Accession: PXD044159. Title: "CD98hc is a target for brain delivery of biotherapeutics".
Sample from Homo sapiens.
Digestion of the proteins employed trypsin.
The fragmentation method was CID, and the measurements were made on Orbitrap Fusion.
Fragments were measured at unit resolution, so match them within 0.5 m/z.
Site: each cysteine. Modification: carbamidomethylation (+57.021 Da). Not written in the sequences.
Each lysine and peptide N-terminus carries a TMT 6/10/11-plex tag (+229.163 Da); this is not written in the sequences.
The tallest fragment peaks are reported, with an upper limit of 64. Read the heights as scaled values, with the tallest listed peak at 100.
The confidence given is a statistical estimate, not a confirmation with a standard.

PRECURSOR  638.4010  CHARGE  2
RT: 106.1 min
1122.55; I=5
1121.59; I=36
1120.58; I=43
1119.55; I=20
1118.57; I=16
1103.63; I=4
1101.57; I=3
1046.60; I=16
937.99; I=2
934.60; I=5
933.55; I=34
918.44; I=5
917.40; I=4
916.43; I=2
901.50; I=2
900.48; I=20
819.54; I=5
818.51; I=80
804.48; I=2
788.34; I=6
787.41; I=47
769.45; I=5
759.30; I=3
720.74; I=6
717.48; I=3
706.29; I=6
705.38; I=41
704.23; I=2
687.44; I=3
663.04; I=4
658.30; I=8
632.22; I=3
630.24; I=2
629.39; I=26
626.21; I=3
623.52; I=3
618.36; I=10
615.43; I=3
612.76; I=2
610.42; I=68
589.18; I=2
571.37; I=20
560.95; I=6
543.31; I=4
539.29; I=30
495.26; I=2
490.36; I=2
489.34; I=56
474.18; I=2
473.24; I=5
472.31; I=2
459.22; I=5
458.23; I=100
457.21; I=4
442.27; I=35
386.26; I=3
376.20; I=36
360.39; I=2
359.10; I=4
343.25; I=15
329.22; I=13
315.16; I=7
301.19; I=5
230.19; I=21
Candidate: LDISEIK
Assignment confidence: very high
Next best: none found
Precursor error: +1.8 ppm
Backbone bonds with an ion: 6 of 6
Taxon: Homo sapiens
Labelled peaks: 376.20 -> y(1)+, 489.34 -> y(2)+, 618.36 -> y(3)+, 705.38 -> y(4)+, 818.51 -> y(5)+, 933.55 -> y(6)+, 343.25 -> b(1)+, 458.23 -> b(2)+, 571.37 -> b(3)+, 658.30 -> b(4)+, 787.41 -> b(5)+, 900.48 -> b(6)+, 472.31 -> y(2)-NH3+, 687.44 -> y(4)-H2O+, 916.43 -> y(6)-NH3+, 769.45 -> b(5)-H2O+, 315.16 -> a(1)+, 543.31 -> a(3)+, 629.39 -> parent-H2O++, 459.22 -> b(2)+ iso1, 490.36 -> y(2)+ iso1, 706.29 -> y(4)+ iso1, 788.34 -> b(5)+ iso1, 819.54 -> y(5)+ iso1, 901.50 -> b(6)+ iso1, 934.60 -> y(6)+ iso1